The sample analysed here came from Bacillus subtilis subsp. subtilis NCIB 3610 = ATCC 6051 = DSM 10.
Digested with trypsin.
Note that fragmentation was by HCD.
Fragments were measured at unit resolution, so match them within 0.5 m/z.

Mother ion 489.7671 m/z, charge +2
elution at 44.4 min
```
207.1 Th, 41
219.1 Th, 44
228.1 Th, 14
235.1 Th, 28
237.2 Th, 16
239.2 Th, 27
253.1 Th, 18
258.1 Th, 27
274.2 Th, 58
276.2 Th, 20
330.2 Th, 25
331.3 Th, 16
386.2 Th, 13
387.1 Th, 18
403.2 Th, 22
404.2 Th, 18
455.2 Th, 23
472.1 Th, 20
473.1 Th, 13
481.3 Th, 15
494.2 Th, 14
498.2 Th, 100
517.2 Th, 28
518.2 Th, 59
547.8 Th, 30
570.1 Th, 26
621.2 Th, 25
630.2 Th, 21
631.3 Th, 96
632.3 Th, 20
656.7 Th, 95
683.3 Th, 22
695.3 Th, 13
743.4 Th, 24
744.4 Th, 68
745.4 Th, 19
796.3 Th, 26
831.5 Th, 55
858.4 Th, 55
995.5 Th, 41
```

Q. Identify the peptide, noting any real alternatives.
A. FSILDEVR
P(correct): 99%

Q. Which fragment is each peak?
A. 274.2 is y2 | 403.2 is y3 | 518.2 is y4 | 631.3 is y5 | 744.4 is y6 | 831.5 is y7 | 235.1 is b2 | 386.2 is y3-NH3 | 330.2 is b3-H2O | 207.1 is a2 | 632.3 is y5 iso1 | 745.4 is y6 iso1

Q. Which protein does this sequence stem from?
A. Cyclic-di-AMP phosphodiesterase GdpP (gdpP, P37484), residues 244 to 251.